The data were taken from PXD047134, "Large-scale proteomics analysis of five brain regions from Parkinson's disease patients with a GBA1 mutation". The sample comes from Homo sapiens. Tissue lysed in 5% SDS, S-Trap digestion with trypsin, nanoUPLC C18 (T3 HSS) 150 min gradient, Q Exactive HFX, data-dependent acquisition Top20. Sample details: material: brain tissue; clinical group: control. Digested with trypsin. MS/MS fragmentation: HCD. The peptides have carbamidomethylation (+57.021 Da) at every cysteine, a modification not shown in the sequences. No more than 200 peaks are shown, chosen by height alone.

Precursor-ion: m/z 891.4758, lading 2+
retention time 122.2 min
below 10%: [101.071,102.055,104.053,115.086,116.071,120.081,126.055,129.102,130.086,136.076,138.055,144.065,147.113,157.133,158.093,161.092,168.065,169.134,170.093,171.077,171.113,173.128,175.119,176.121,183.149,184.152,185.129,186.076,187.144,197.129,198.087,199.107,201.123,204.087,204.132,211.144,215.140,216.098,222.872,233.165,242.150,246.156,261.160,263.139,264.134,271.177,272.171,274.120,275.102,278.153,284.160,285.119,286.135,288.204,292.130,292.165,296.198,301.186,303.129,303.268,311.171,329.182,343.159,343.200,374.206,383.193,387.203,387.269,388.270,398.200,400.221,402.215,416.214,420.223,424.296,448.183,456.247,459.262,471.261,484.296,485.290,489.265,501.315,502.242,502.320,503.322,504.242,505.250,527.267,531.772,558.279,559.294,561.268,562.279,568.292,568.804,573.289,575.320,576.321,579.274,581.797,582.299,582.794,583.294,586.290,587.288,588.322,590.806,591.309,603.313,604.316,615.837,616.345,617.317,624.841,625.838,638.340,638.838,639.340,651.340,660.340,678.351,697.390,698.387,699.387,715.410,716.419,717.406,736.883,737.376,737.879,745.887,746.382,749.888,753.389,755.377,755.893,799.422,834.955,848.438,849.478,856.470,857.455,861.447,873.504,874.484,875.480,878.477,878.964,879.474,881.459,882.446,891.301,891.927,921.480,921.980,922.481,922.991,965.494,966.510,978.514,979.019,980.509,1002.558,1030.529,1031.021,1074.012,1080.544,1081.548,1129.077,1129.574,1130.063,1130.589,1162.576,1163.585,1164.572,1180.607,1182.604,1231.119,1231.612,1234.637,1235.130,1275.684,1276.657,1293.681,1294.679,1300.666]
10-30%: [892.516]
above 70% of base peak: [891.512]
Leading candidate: QYKPVVYSNTIQSLAA, probability 85% / none of these, probability 15%
Modifications: none | Precursor mass error: +0.6 ppm | Share of listed intensity explained: 9% | Bond coverage: 9 of 15 | Protein: Guanine nucleotide-binding protein G(o) subunit alpha (GNAO1, P09471) | Residues: 68-83 | Peptide ends: one end was not made by the enzyme | Residues the ladder does not order: Q1-Y2, P4-V5, N9-T10, Q12-L14
Peak annotations:
a1+: 101.071
imm Y: 136.076
y2+: 161.092
a2+: 264.134
b2-H2O+: 274.120
b2-NH3+: 275.102
int. SNT-H2O: 285.119
b2+: 292.130
int. PVV: 296.198
int. SNT: 303.129
int. NTI-H2O: 311.171
int. NTI: 329.182
y4-H2O+: 343.200
int. QSLA: 400.221
b3-H2O+: 402.215
int. SNTI: 416.214
b3+: 420.223
int. PVVY: 459.262
y5-H2O+: 471.261
y5+: 489.265
b9-NH3++: 531.772
b10-H2O++: 581.797
b10-H2O++ isotope: 582.299
b10++: 590.806
b10++ isotope: 591.309
b5+: 616.345
b11-H2O++: 638.340
b11-H2O++ isotope: 638.838
b11-H2O++ 2nd isotope: 639.340
int. PVVYSN: 660.340
b6-NH3+: 698.387
b6-NH3+ isotope: 699.387
b6+: 715.410
b6+ isotope: 716.419
b13-H2O++: 745.887
b13-H2O++ isotope: 746.382
y8-H2O+: 799.422
b7-NH3+: 861.447
b7+: 878.477
b7+ isotope: 879.474
b8+: 965.494
b10-H2O+: 1162.576
b10-NH3+: 1163.585
b10+: 1180.607
b11-H2O+: 1275.684
b11-NH3+: 1276.657
b11+: 1293.681
b11+ isotope: 1294.679